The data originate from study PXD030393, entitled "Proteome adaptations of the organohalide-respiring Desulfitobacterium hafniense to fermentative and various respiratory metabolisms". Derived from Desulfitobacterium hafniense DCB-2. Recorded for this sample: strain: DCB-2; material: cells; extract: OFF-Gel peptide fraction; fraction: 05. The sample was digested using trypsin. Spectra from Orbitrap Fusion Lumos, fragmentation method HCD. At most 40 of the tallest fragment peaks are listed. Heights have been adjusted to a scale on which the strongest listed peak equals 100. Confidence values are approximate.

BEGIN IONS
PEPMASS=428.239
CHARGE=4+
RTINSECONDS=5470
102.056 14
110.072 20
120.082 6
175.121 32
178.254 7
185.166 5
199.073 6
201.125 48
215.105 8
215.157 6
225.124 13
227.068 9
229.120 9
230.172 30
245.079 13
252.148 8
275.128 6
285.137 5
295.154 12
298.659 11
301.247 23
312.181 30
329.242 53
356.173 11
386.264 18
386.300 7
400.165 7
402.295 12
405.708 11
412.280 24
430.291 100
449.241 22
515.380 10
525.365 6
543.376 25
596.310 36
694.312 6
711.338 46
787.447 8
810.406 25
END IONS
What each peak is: 175.121 [y1], 312.181 [y2], 449.241 [y3], 225.124 [y3^2], 596.310 [y4], 298.659 [y4^2], 711.338 [y5], 356.173 [y5^2], 810.406 [y6], 405.708 [y6^2], 329.242 [b1], 430.291 [b2], 543.376 [b3], 787.447 [b5], 295.154 [y2-NH3], 694.312 [y5-NH3], 412.280 [b2-H2O], 525.365 [b3-H2O], 301.247 [a1], 402.295 [a2], 515.380 [a3], 201.125 [internal DI-CO], 215.105 [internal VD], 227.068 [internal ED-H2O], 229.120 [internal DI], 245.079 [internal ED], 275.128 [internal HH], 285.137 [internal FH], 400.165 [internal DFH], 102.056 [Imm-E], 110.072 [Imm-H], 120.082 [Imm-F], 230.172 [intact tag]
Sequences that fit:
1. [+229.1629]-VTIEDIVDFHHR: almost certain, 99%
Elemental formula: C74[13C]4H121N20[15N]O22
Matched intensity: 92%
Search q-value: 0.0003
Species: Desulfitobacterium hafniense
Precursor neutral mass: 1708.927 Da